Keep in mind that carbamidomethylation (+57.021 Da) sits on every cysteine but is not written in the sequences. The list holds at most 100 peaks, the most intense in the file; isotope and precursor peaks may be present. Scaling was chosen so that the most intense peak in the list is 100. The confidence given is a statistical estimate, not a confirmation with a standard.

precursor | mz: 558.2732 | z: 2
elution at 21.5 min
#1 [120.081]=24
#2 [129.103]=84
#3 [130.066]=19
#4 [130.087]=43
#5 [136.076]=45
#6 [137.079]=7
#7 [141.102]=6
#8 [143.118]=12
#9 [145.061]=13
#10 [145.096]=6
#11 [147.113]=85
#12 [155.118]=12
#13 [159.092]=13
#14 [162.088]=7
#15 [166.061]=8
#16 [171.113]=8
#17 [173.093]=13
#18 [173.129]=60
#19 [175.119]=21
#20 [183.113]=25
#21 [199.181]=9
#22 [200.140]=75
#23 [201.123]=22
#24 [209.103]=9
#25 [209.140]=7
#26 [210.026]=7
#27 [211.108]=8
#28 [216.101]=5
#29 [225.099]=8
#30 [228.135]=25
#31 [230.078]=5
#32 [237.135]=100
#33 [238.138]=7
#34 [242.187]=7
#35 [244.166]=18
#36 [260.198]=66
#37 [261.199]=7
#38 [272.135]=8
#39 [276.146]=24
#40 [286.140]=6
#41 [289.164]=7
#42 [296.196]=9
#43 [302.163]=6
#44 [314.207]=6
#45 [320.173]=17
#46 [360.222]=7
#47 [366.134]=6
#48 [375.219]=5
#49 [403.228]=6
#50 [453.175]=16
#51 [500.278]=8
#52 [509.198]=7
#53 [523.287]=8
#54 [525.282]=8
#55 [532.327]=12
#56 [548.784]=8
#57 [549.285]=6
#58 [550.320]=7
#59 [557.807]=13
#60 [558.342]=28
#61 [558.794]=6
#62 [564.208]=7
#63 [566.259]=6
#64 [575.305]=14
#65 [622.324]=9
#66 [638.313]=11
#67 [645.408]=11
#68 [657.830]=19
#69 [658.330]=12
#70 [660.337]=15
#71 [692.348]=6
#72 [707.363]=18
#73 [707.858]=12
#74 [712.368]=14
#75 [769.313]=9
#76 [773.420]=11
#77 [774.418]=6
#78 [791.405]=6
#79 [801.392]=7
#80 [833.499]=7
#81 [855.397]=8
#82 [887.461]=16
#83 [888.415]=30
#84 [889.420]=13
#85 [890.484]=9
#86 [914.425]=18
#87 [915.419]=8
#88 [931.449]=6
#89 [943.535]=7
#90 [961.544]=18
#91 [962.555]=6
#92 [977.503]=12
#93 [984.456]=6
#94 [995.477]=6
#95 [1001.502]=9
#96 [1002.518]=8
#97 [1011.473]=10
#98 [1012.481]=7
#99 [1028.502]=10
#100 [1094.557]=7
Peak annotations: y1+ = 147.11, y3+ = 360.22, y4+ = 523.29, y5+ = 638.31, y6+ = 801.39, y7+ = 888.42, y8+ = 1001.50, b2+ = 228.14, y1-H2O+ = 129.10, y1-NH3+ = 130.09, y8-NH3+ = 984.46, b2-NH3+ = 211.11, a2+ = 200.14, Y immonium = 136.08, Y immonium isotope = 137.08, y7+ isotope = 889.42
Peptide call: NISYDYNVK (99%)
Modified residues: none | Chemical formula: C50H74N12O17 | Monoisotopic mass: 1114.5295 Da | Cleavages seen: 7 of 8 | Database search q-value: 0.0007
Probably co-isolated: INNIQELDR/2 at m/z 557.80, with y1+ = 175.12, y3+ = 403.23, b6+ = 712.37, y6+ = 773.42, y7+ = 887.46

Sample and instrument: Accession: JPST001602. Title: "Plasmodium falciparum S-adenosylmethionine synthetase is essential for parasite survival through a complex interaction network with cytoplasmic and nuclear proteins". Sample details: organism: Plasmodium falciparum; strain: NF54; extract: streptavidin pull-down of biotinylated proteins; method: nanoLC-MS/MS Orbitrap Exploris 480 DDA positive mode. Digest: trypsin. The method of fragmentation was HCD.